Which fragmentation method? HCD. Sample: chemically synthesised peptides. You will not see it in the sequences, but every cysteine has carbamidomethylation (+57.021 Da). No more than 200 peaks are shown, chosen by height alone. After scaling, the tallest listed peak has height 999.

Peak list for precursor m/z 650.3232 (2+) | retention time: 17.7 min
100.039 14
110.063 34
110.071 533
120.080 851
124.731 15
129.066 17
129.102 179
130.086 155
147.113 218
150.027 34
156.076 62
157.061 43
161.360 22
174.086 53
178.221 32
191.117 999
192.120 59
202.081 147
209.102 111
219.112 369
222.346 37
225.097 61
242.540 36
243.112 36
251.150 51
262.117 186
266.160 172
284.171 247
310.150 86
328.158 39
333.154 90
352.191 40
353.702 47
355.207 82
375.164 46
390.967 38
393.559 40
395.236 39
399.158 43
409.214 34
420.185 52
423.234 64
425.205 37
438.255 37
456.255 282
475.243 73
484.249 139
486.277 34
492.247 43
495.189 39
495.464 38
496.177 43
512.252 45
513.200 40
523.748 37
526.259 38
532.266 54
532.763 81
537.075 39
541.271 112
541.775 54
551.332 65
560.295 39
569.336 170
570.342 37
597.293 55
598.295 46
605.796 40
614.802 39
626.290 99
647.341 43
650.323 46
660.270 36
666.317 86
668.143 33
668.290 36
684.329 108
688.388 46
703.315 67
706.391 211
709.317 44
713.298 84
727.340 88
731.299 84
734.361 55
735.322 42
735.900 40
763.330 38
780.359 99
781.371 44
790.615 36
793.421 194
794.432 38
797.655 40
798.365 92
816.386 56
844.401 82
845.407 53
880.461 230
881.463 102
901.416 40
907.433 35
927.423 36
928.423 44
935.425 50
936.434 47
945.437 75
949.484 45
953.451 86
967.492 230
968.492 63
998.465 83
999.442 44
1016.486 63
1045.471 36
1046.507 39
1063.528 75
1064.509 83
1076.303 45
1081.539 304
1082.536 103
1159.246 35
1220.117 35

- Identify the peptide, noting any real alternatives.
  AFNSSSHLTAHK [99%]

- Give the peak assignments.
  147.113: y_1 +K
284.171: y_2 +H
355.207: y_3 +A
456.255: y_4 +T
569.336: y_5 +L
706.391: y_6 +H
353.702: y_6++
793.421: y_7 +S
880.461: y_8 +S
967.492: y_9 +S
484.249: y_9++
1081.539: y_10 +N
541.271: y_10++
614.802: y_11++ +F
219.112: b_2 +AF
333.154: b_3 +N
420.185: b_4 +S
731.299: b_7 +SSH
844.401: b_8 +L
945.437: b_9 +T
1016.486: b_10 +A
129.102: y_1-H2O
130.086: y_1-NH3
266.160: y_2-H2O
551.332: y_5-H2O
688.388: y_6-H2O
949.484: y_9-H2O
475.243: y_9-H2O++
1063.528: y_10-H2O
1064.509: y_10-NH3
532.266: y_10-H2O++
532.763: y_10-NH3++
605.796: y_11-H2O++
713.298: b_7-H2O
927.423: b_9-H2O
928.423: b_9-NH3
998.465: b_10-H2O
999.442: b_10-NH3
191.117: a_2
703.315: a_7
650.323: parent++
174.086: NS-CO internal
202.081: NS internal
209.102: AH internal
225.097: SH internal
251.150: HL internal
262.117: FN internal
310.150: TAH internal
399.158: SSSH internal
423.234: HLTA internal
110.071: immonium H
120.080: immonium F
192.120: a_2 13C
541.775: y_10++ 13C
570.342: y_5 13C
845.407: b_8 13C
881.463: y_8 13C
968.492: y_9 13C
1082.536: y_10 13C

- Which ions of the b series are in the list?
  b2, b3, b4, b7, b8, b9 and b10.

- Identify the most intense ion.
  The peak at m/z 191.117 comes from a_2, that is, the first 2 residues (AF), charge 1+, minus CO.